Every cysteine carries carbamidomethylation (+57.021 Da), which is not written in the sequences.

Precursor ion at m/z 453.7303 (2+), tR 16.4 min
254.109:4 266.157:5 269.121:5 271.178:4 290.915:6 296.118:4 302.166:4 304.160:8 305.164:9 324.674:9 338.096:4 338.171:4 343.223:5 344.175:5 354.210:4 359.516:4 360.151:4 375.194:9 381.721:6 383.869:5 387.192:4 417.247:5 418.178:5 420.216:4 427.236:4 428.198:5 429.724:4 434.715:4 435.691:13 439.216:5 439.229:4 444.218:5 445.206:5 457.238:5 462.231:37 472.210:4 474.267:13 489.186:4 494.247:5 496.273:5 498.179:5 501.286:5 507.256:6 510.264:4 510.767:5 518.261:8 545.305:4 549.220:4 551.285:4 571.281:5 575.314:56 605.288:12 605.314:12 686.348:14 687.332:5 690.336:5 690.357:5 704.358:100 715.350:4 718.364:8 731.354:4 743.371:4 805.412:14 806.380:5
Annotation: y2 (304.160), y3 (375.194), y4 (462.231), y5 (575.314), y6 (704.358), y7 (805.412), y4-18 (444.218), y4-17 (445.206), y6-18 (686.348), y6-17 (687.332), y6-17^2 (344.175)
Top hit: TTELSAER
P(correct): 0.99
Lower-ranked matches: n/a
PTMs: none
Backbone bonds with an ion: 6 of 7
Measured neutral mass: 905.446 Da
Specificity: one end was not made by the enzyme
Order taken from the database: E7-R8

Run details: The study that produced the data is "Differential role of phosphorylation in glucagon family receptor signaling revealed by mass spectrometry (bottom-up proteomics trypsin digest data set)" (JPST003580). Organism(s): Homo sapiens. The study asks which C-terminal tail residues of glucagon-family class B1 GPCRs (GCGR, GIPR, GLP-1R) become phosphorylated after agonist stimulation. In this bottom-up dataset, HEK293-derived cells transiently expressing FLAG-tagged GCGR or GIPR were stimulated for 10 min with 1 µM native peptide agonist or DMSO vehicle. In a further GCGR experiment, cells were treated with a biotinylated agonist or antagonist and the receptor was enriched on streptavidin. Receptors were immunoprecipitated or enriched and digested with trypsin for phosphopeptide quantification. The sample: strain: FreeStyle 293-F; material: cells; treatment: glucagon (1-29); dose: 1 µM; time: 10 min. Proteins were subjected to digestion with trypsin.